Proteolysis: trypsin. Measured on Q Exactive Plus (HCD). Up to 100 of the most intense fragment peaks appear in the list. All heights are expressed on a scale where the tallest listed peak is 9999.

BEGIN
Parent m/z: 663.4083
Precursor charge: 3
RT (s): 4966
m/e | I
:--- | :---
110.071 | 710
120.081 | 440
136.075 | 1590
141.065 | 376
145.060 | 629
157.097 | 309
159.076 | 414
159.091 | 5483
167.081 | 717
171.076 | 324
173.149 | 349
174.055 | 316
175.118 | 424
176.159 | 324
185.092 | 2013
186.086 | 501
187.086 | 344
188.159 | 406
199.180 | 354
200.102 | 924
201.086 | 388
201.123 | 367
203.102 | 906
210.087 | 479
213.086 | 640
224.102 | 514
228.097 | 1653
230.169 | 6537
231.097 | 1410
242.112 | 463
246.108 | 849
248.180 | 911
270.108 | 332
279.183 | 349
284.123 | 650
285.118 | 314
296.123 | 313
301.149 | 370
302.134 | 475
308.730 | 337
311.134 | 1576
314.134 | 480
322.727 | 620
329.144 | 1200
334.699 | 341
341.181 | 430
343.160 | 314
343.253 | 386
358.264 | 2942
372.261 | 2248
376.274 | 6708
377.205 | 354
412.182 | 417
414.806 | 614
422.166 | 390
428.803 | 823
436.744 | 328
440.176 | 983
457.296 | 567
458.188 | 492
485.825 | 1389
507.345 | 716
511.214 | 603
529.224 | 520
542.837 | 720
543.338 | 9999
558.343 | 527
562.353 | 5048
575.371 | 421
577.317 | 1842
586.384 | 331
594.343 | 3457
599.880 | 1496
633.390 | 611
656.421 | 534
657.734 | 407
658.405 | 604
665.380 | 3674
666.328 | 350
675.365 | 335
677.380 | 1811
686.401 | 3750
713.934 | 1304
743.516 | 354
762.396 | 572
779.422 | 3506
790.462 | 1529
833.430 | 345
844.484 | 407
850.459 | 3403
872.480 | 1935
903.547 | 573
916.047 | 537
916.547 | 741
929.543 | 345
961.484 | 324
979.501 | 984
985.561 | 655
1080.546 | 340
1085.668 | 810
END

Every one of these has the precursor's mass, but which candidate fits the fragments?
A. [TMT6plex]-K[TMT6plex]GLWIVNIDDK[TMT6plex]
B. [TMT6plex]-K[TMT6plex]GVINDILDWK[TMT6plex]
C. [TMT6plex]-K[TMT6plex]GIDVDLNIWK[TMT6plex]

[TMT6plex]-K[TMT6plex]GVINDILDWK[TMT6plex], option B.

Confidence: near certain
Peak assignments:
immonium W: 159.091
intact tag: 230.169
b2(2+): 322.727
internal-IND: 343.160
y1-H2O: 358.264
b3(2+): 372.261
y1: 376.274
b4(2+): 428.803
b5(2+): 485.825
b6(2+): 543.338
y2: 562.353
b7(2+): 599.880
b8(2+): 656.421
precursor-NH3(3+): 657.734
y3: 677.380
b9(2+): 713.934
b3: 743.516
y4: 790.462
y5: 903.547
b6: 1085.668